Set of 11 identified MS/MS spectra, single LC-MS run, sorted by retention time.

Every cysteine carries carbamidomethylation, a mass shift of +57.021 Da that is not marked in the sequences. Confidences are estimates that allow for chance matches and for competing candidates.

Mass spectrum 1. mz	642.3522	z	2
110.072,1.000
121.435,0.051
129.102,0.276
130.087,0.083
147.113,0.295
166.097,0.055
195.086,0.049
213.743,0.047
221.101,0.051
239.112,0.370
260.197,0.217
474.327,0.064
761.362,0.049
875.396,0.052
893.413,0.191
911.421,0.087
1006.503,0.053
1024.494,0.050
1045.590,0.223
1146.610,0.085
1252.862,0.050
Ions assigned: 147.113 is y1+ +K; 260.197 is y2+ +L; 474.327 is y4+ +TI; 1045.590 is y10+; 239.112 is b2+ +HT; 911.421 is b9+; 1024.494 is b10+ +I; 129.102 is y1-H2O+; 130.087 is y1-NH3+; 221.101 is b2-H2O+; 893.413 is b9-H2O+; 1006.503 is b10-H2O+; 110.072 is imm. H
Interpretation: HTAQDGTVTILK
Estimated confidence: probable, 90%
PTMs: none
Elemental formula: C55H94N16O19
Error: +1.3 ppm
Order taken from the database: H1-T2, A3-V8

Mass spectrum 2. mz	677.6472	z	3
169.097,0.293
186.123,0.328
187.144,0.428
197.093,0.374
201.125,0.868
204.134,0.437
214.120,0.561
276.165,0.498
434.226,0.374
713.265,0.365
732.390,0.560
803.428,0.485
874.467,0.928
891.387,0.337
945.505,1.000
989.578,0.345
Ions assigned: 204.134 is y2+ +GK; 434.226 is y4+ +TE; 732.390 is y8+; 803.428 is y9+ +A; 874.467 is y10+ +A; 945.505 is y11+ +A; 214.120 is b2+ +VN; 197.093 is b2-NH3+; 186.123 is a2+
Interpretation: VNCAMCHNVAAAGGALTEGK
Estimated confidence: probable, 90%
PTMs: only the fixed ones
Elemental formula: C81H135N27O28S3
Error: +3.2 ppm
Order taken from the database: V1-N2, C3-V9, G13-L16, T17-E18, G19-K20

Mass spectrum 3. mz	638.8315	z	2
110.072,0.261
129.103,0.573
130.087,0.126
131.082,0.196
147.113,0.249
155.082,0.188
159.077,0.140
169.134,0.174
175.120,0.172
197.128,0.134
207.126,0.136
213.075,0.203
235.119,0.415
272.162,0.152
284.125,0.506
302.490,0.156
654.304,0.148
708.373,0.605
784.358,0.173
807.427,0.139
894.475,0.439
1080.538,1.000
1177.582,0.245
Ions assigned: 175.120 is y1+ +R; 708.373 is y6+; 807.427 is y7+ +V; 894.475 is y8+ +S; 1080.538 is y10+ +GE; 1177.582 is y11+ +P; 197.128 is b2+ +VP; 169.134 is a2+; 155.082 is PG internal; 284.125 is PGE internal
Interpretation: VPGESVAEYIGR
Estimated confidence: secure, 99%
PTMs: none
Elemental formula: C56H89N15O19
Error: +2.0 ppm
Order taken from the database: G3-E4, A7-G11

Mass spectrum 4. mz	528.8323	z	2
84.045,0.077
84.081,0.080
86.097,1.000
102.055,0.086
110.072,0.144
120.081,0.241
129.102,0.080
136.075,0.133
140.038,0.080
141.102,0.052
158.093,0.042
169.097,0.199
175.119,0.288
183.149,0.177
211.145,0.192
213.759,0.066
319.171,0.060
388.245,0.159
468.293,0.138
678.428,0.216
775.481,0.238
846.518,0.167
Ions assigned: 175.119 is y1+ +R; 468.293 is y4+ +PPV; 678.428 is y6+ +PL; 775.481 is y7+ +P; 388.245 is y7++; 846.518 is y8+ +A; 211.145 is b2+ +IP; 158.093 is y1-NH3+; 183.149 is a2+; 141.102 is PA-CO internal; 169.097 is PA internal; 86.097 is imm. L/I
Interpretation: IPAPPLPPVR
Estimated confidence: secure, 99%
PTMs: none
Elemental formula: C51H85N13O11
Error: +0.8 ppm
Order taken from the database: I1-P2, P5-L6, P7-V9

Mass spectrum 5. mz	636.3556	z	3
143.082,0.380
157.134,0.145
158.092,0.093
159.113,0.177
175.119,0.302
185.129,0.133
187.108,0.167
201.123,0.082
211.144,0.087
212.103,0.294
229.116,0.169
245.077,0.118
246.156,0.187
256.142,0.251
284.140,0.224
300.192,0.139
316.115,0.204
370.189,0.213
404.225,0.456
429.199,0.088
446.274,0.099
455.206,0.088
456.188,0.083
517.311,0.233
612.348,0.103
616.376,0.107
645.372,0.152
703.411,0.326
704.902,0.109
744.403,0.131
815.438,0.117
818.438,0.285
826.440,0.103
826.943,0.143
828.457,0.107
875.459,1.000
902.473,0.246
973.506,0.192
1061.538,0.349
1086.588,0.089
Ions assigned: 175.119 is y1+ +R; 246.156 is y2+ +A; 404.225 is y4+ +AS; 828.457 is y8+; 612.348 is y12++; 143.082 is b2+ +AA; 158.092 is y1-NH3+; 316.115 is DEA internal; 429.199 is ALDE internal
Interpretation: AALDEAIAAPRPVLDASAR
Estimated confidence: probable, 90%
PTMs: none
Elemental formula: C82H139N25O27
Error: +9.3 ppm
Order taken from the database: L3-I7, A8-R11, P12-D15, A16-S17
Likely also present: SVLASAAQLADAR (2+, m/z 636.85): 187.108 is b2+; 300.192 is b3+; 744.403 is y7+; 815.438 is y8+; 902.473 is y9+; 973.506 is y10+; 1086.588 is y11+

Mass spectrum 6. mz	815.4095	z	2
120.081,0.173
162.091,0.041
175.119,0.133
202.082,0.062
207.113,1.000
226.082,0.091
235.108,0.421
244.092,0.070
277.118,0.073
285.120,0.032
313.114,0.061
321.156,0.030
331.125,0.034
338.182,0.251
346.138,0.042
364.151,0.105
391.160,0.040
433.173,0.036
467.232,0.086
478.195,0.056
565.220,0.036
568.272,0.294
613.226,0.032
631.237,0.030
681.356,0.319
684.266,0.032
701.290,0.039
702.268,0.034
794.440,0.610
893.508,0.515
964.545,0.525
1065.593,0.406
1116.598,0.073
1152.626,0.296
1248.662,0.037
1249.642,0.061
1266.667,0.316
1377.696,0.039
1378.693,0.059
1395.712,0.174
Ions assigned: 175.119 is y1+ +R; 338.182 is y2+ +Y; 568.272 is y4+ +TE; 681.356 is y5+ +L; 794.440 is y6+ +L; 893.508 is y7+ +V; 964.545 is y8+ +A; 1065.593 is y9+ +T; 1152.626 is y10+ +S; 1266.667 is y11+ +N; 1395.712 is y12+ +E; 235.108 is b2+ +SF; 364.151 is b3+ +E; 478.195 is b4+ +N; 565.220 is b5+ +S; 321.156 is y2-NH3+; 1248.662 is y11-H2O+; 1249.642 is y11-NH3+; 1377.696 is y12-H2O+; 1378.693 is y12-NH3+; 346.138 is b3-H2O+; 207.113 is a2+; 202.082 is NS internal; 226.082 is EN-H2O internal; 244.092 is EN internal; 277.118 is FE internal; 313.114 is ENS-H2O internal; 331.125 is ENS internal; 391.160 is FEN internal; 120.081 is imm. F
Interpretation: SFENSTAVLLTEYR
Estimated confidence: secure, 99%
PTMs: none
Elemental formula: C72H112N18O25
Error: -0.1 ppm
Order taken from the database: S1-F2, T11-E12

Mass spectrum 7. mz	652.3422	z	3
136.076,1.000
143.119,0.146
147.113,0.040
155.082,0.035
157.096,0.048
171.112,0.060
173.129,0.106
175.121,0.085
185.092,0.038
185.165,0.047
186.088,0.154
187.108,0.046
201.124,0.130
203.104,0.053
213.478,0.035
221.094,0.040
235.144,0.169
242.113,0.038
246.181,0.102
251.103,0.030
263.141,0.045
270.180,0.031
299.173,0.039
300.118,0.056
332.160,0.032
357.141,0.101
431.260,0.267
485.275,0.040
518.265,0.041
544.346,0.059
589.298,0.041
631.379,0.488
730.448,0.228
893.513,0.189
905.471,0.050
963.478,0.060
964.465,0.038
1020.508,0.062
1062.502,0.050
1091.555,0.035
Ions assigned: 147.113 is y1+ +K; 246.181 is y2+ +V; 431.260 is y4+ +GQ; 544.346 is y5+ +L; 631.379 is y6+ +S; 730.448 is y7+ +V; 893.513 is y8+ +Y; 203.104 is b2+ +TT; 1062.502 is b11+; 185.092 is b2-H2O+; 242.113 is b3-H2O+; 518.265 is b5-H2O+; 589.298 is b6-H2O+; 143.119 is LG-CO internal; 155.082 is GP internal; 171.112 is LG internal; 173.129 is SL-CO internal; 186.088 is GQ internal; 187.108 is VS internal; 201.124 is SL internal; 221.094 is GY internal; 235.144 is VY-CO internal; 263.141 is VY internal; 299.173 is LGQ internal; 300.118 is PSD internal; 357.141 is GPSD internal; 136.076 is imm. Y
Interpretation: TTGYLAGPSDVYVSLGQVK
Estimated confidence: probable, 90%
PTMs: none
Elemental formula: C88H139N21O29
Error: +0.0 ppm
Order taken from the database: G3-V11, G16-Q17

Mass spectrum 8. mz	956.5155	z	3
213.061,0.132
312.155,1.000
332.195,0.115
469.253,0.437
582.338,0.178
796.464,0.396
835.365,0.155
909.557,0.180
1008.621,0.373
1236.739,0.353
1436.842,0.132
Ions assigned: 332.195 is y4+; 469.253 is y5+ +H; 582.338 is y6+ +L; 796.464 is y8+ +TI; 909.557 is y9+ +L; 1008.621 is y10+ +V; 1236.739 is y12+ +EV; 1436.842 is y14+ +TV; 312.155 is PVD internal
Interpretation: GIPVDPHSSDPNKSTVEVVLTILHAGGK
Estimated confidence: probable, 90%
PTMs: none
Elemental formula: C126H207N35O41
Error: +2.0 ppm
Order taken from the database: G1-S14, T15-V16, E17-V18, T21-I22, A25-K28

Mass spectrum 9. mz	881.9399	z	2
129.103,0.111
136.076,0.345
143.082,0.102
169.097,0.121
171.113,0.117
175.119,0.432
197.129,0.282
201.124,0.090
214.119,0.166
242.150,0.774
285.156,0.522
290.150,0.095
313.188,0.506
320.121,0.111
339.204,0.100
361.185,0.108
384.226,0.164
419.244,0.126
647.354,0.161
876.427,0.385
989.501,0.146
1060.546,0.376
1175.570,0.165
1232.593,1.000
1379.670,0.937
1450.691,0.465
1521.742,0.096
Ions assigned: 175.119 is y1+ +R; 419.244 is y3+ +ML; 647.354 is y5+ +VE; 876.427 is y7+ +ND; 989.501 is y8+ +L; 1060.546 is y9+ +A; 1175.570 is y10+ +D; 1232.593 is y11+ +G; 1379.670 is y12+ +F; 1450.691 is y13+ +A; 1521.742 is y14+ +A; 143.082 is b2+ +AA; 242.150 is b3+ +V; 313.188 is b4+ +A; 384.226 is b5+ +A; 171.113 is AV internal; 290.150 is AAF internal
Interpretation: AAVAAFGDALNDVEMLR
Estimated confidence: secure, 99%
PTMs: none
Elemental formula: C76H123N21O25S
Error: -3.8 ppm
Order taken from the database: N11-D12, V13-E14, M15-L16

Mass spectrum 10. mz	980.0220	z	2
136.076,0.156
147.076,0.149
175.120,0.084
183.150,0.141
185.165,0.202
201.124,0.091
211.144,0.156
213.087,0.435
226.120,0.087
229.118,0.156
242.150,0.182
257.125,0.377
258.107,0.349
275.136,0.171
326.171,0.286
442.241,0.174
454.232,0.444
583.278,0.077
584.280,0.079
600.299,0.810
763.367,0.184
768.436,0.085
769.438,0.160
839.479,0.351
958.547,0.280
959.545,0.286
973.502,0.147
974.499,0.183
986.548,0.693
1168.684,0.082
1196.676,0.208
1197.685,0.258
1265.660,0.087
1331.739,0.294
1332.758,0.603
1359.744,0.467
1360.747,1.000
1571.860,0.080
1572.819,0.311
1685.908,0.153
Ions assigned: 147.076 is y1+ +Q; 275.136 is y2+ +Q; 600.299 is y5+ +PDL; 763.367 is y6+ +Y; 973.502 is y8+ +PL; 442.241 is b4+; 768.436 is b8+; 839.479 is b9+ +A; 986.548 is b10+ +F; 1196.676 is b12+ +PL; 1359.744 is b13+ +Y; 257.125 is y2-H2O+; 258.107 is y2-NH3+; 583.278 is y5-NH3+; 958.547 is a10+; 1168.684 is a12+; 326.171 is PDL internal; 454.232 is PDLQ internal; 136.076 is imm. Y; 959.545 is a10+ isotope; 1197.685 is b12+ isotope
Interpretation: ARVDALAAAFPLYPDLQQ
Estimated confidence: probable, 90%
PTMs: none
Elemental formula: C90H139N23O26
Error: +1.7 ppm
Order taken from the database: A1-D4, A5-A8, P11-L12, P14-L16

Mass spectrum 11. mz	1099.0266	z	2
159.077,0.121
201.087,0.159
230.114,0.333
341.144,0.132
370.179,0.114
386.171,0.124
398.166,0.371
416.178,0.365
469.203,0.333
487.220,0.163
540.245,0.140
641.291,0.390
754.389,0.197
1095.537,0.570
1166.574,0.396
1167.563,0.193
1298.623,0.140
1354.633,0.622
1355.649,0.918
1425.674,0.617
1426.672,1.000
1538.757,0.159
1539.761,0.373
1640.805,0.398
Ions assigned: 1095.537 is y9+; 1166.574 is y10+ +A; 1354.633 is y12+ +GM; 1425.674 is y13+ +A; 1538.757 is y14+ +I; 159.077 is b2+ +TG; 230.114 is b3+ +A; 416.178 is b5+ +AD; 487.220 is b6+ +A; 398.166 is b5-H2O+; 469.203 is b6-H2O+; 540.245 is b7-H2O+; 641.291 is b8-H2O+; 201.087 is EA internal; 1426.672 is y13+ isotope
Interpretation: TGAADAATIAGMAPDEFLEAFK
Estimated confidence: probable, 90%
PTMs: none
Elemental formula: C97H149N23O33S
Error: -1.0 ppm
Order taken from the database: T1-G2, A4-D5, A7-T8, G11-M12, P14-K22

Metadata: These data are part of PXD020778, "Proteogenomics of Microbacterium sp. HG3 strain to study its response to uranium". The sample comes from Microbacterium sp. Sample conditions: strain: HG3. The sample was digested using trypsin. Analysis was carried out on Q Exactive HF.